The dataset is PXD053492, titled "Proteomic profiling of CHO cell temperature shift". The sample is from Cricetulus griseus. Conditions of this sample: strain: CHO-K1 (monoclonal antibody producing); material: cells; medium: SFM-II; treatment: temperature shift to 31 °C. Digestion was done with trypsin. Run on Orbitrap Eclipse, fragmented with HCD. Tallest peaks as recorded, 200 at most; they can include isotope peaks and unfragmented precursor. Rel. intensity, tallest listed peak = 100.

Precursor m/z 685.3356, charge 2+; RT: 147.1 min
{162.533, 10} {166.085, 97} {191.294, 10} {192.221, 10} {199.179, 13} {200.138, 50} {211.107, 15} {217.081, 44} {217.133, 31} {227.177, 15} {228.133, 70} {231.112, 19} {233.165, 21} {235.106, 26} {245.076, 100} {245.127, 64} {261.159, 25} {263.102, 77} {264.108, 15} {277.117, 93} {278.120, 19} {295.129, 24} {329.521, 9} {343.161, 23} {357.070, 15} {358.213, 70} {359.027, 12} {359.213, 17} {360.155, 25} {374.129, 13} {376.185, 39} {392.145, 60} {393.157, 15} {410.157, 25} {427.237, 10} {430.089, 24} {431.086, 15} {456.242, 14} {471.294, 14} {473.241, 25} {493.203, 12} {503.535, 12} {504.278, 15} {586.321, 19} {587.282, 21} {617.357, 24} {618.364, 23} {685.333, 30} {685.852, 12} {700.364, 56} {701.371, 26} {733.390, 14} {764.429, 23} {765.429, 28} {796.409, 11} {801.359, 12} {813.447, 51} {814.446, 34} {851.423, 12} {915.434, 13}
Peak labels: 166.085 [y1], 295.129 [y2], 410.157 [y3], 228.133 [b2], 343.161 [b3], 587.282 [b5], 700.364 [b6], 813.447 [b7], 277.117 [y2-H2O], 392.145 [y3-H2O], 211.107 [b2-NH3], 200.138 [a2], 685.333 [precursor²⁺], 358.213 [int PFL], 360.155 [int DPF], 376.185 [int LFD], 471.294 [int PFLL], 473.241 [int LDPF], 618.364 [int PFLLF], 733.390 [int PFLLFD], 278.120 [y2-H2O+i], 359.213 [int PFL+i], 701.371 [b6+i], 814.446 [b7+i]
Possible identities:
1) NLDPFLLFDEF 99%
Molecular formula: C67H92N12O19 | Monoisotopic mass: 1368.6602 Da | Error: -2.6 ppm | Matched intensity: 54% | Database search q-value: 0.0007 | Species: Cricetulus griseus | Measured neutral mass: 1368.657 Da | Stretches of unproven order: N1-L2, P4-F5